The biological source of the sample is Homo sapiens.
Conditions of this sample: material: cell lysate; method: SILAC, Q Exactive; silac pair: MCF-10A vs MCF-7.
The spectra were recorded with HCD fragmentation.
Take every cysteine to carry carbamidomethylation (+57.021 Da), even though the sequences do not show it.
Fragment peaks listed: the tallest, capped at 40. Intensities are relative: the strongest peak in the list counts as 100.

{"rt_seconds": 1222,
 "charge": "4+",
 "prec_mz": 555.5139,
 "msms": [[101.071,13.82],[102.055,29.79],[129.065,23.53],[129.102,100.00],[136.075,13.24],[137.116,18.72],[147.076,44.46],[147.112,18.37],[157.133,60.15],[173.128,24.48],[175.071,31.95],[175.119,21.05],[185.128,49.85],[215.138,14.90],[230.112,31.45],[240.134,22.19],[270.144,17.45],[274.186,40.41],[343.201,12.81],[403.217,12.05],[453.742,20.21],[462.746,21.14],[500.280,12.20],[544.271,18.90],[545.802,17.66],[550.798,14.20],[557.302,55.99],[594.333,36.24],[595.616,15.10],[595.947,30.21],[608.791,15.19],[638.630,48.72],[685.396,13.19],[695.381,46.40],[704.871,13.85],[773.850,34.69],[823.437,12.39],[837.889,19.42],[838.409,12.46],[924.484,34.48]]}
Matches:
  SSIEQKSNEEGSEEKGPEVR | 0.99
Modified residues: none; Formula: C89H147N27O39; Calculated mass: 2218.0349 Da; Precursor mass error: -3.8 ppm; Bond coverage: 10 of 19; Source protein: 14-3-3 protein sigma (SFN, P31947); Protein positions: 63-82; Taxon: Homo sapiens
Assigned peaks:
- 101.07: imm. Q
- 102.06: imm. E
- 147.08: a2
- 175.07: b2
- 175.12: y1
- 270.14: b3-H2O
- 274.19: y2
- 343.20: y6++
- 500.28: y4
- 544.27: y10++
- 557.30: y5
- 608.79: y11++
- 685.40: y6
- 773.85: y14++
- 837.89: y15++